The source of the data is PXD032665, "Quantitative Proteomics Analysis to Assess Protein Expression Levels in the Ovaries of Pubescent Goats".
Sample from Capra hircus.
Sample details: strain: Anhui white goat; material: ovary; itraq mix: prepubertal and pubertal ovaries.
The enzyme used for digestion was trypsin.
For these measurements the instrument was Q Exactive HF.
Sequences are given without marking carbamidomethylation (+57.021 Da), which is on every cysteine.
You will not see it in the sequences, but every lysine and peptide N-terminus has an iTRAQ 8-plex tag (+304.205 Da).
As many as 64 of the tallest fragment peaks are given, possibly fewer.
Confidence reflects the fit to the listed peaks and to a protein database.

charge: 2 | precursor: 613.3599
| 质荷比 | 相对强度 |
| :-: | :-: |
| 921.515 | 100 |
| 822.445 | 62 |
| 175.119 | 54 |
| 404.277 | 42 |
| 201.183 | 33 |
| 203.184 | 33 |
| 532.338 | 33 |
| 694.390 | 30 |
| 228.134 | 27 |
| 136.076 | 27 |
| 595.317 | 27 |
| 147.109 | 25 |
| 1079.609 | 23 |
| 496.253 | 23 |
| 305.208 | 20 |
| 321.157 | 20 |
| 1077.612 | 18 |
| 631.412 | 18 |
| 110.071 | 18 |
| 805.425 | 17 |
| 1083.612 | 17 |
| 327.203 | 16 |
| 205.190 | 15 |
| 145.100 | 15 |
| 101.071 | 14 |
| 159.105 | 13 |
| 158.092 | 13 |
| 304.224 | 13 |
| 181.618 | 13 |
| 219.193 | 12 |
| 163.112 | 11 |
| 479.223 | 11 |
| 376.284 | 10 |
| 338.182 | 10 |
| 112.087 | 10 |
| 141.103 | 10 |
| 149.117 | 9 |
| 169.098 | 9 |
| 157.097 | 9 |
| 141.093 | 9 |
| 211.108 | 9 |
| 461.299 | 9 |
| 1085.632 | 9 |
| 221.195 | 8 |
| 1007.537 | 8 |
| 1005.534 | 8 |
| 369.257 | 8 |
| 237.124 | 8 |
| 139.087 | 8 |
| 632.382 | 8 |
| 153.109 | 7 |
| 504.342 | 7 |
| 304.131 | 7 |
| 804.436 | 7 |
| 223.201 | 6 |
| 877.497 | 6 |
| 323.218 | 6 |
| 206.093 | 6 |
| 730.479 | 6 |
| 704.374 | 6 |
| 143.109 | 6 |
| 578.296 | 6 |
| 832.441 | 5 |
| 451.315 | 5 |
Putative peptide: VQVVGTYR, probability 0.99
Modified residues: only the fixed ones
Molecular formula: C48[13C]7H92N15[15N]O15
Intensity explained: 44%
Bond coverage: 6 of 7
Precursor neutral mass: 1224.705 Da
Order not fixed by the main ion series: G5-T6
Peaks accounted for:
  175.119 y(1)
  338.182 y(2)
  496.253 y(4)
  595.317 y(5)
  694.390 y(6)
  822.445 y(7)
  404.277 b(1)
  532.338 b(2)
  631.412 b(3)
  730.479 b(4)
  158.092 y(1)-NH3
  321.157 y(2)-NH3
  479.223 y(4)-NH3
  578.296 y(5)-NH3
  804.436 y(7)-H2O
  805.425 y(7)-NH3
  376.284 a(1)
  504.342 a(2)
  327.203 int QVV
  101.071 immonium Q
  112.087 immonium R-NH3
  136.076 immonium Y